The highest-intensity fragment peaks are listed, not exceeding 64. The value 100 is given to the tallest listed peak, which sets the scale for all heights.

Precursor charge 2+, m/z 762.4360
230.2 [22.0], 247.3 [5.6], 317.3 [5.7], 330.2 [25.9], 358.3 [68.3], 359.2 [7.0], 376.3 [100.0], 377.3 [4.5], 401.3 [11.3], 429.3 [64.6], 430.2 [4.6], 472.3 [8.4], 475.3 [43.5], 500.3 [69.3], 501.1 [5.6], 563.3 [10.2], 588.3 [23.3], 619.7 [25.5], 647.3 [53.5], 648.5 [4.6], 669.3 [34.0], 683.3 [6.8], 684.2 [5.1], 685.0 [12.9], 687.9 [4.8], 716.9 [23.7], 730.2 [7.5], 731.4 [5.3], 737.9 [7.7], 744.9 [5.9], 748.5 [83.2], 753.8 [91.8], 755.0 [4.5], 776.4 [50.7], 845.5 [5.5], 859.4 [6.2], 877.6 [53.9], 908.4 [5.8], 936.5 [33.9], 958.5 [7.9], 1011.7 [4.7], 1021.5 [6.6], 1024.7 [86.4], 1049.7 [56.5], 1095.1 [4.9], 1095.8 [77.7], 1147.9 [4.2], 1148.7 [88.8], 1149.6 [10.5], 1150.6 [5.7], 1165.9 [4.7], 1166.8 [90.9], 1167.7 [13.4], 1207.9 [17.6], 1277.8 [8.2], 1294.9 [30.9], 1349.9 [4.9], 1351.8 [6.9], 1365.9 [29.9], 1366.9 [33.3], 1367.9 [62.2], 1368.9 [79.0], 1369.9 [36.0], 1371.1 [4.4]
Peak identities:
- y1, 376.3
- y2, 475.3
- y3, 588.3
- y4, 748.5
- y5, 877.6
- y6, 1024.7
- y7, 1095.8
- y8, 1166.8
- b1, 358.3
- b2, 429.3
- b3, 500.3
- b4, 647.3
- b5, 776.4
- b6, 936.5
- b7, 1049.7
- b8, 1148.7
- y5-H2O, 859.4
- a1, 330.2
- a2, 401.3
- a3, 472.3
- a7, 1021.5
- precursor-H2O++, 753.8
- b1 isotope, 359.2
- y1 isotope, 377.3
- b2 isotope, 430.2
- b8 isotope, 1149.6
- y8 isotope, 1167.7
Ranking:
1. [TMT6plex]-QAAFEC[Carbamidomethyl]LVK[TMT6plex] [99%]
PTMs: a TMT 6/10/11-plex tag on the N-terminus, carbamidomethylation on C6 and a TMT 6/10/11-plex tag on K9; Formula: C63[13C]8H116N14[15N]2O18S; Explained intensity: 69%; Bonds covered: 8 of 8; Protein match: Importin subunit beta-1 (PAPYR_1451, A0ABQ8USY4); Species: Paratrimastix pyriformis; Measured neutral mass: 1522.857 Da; Order taken from the database: none

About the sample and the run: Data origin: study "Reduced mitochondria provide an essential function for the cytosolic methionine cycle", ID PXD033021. Derived from Paratrimastix pyriformis. Differential centrifugation fractions (9 pellets plus cytosol); SP3 trypsin digestion; TMT10plex labelling; pooled and high-pH reversed-phase fractionated into 8 fractions; nanoLC on 50 cm EASY-Spray column, Orbitrap Fusion SPS-MS3. Sample details: material: cells; tmt channels: differential centrifugation subcellular fractions (LOPIT). Digestion: trypsin. MS instrument: Orbitrap Fusion | fragmentation: CID. MS2 resolution: low (0.5 m/z tolerance).